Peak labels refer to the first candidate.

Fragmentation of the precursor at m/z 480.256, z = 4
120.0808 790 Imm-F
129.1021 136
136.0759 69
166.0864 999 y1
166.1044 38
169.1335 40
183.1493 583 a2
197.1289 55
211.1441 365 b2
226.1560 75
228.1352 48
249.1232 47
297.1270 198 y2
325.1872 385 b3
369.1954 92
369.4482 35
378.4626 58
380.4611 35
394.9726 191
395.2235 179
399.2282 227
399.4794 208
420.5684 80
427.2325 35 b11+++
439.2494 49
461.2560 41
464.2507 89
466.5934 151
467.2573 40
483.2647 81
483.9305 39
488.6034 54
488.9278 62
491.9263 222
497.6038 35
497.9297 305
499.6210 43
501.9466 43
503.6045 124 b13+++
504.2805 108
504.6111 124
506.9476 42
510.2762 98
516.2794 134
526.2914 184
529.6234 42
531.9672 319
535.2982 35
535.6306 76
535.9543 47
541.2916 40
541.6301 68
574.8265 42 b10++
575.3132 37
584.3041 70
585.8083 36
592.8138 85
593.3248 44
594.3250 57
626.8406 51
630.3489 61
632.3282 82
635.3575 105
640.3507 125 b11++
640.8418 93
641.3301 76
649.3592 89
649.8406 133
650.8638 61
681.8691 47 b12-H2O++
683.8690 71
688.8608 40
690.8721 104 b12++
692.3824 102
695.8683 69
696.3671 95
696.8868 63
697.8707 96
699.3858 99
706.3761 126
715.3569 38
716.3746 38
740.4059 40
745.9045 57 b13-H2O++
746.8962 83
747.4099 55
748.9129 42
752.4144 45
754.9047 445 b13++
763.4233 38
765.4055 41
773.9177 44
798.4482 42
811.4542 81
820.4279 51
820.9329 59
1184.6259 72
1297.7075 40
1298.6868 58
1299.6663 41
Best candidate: PLNPKANREKMTQIMF
Assignment confidence: 99%
Could also be: -
Modified residues: none; Chemical formula: C84H140N24O23S2; Monoisotopic mass: 1916.9965 Da; Bonds covered: 8 of 15

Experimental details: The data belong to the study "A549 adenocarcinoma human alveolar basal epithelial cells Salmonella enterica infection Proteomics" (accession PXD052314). The study covers Escherichia coli and Homo sapiens. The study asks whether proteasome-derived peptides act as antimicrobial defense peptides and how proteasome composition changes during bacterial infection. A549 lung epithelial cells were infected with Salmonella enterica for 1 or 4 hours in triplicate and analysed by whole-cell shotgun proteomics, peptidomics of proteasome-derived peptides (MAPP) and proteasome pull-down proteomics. Conditions of this sample: strain: A549; material: cells. Digestion: none; peptides measured without protease treatment. Fragmentation: HCD; instrument: Orbitrap Exploris 480.